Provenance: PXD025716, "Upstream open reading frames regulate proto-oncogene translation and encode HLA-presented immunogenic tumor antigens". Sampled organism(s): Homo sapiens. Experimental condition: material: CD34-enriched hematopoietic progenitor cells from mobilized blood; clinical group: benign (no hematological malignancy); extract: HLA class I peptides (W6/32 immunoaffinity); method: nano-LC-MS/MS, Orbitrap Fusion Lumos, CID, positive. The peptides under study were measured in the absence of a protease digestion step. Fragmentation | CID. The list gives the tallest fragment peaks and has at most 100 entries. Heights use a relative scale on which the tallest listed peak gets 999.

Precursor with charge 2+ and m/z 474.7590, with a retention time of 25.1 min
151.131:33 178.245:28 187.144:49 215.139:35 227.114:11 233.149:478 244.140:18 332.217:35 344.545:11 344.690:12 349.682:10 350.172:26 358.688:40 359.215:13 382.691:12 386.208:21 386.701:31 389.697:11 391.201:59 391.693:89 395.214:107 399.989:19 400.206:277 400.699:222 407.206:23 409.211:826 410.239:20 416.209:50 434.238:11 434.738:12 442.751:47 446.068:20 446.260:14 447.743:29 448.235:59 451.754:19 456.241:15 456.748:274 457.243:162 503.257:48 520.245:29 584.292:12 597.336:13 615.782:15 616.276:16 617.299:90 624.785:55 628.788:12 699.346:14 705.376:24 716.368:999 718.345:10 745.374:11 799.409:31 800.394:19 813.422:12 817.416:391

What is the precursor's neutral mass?
That works out to 947.503 Da: (m/z − 1.00728) × 2.

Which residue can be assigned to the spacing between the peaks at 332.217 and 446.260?
Spacing 114.043 -> asparagine (N), residue mass 114.043.

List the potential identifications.
SRTSANVTI (firm)

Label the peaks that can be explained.
716.368 b7
409.211 b8^2
233.149 y2
817.416 b8
400.206 b8-18^2
400.699 b8-17^2
617.299 b6
503.257 b5
358.688 b7^2
332.217 y3
215.139 y2-18
799.409 b8-18
350.172 b7-17^2
705.376 y7
800.394 b8-17
244.140 b2
446.260 y4
699.346 b7-17
227.114 b2-17
349.682 b7-18^2

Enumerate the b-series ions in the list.
b2, b5, b6, b7 and b8.

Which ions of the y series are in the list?
y2, y3, y4 and y7.

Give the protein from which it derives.
Cytoskeleton-associated protein 2 (CKAP2, Q8WWK9), residues 273 to 281.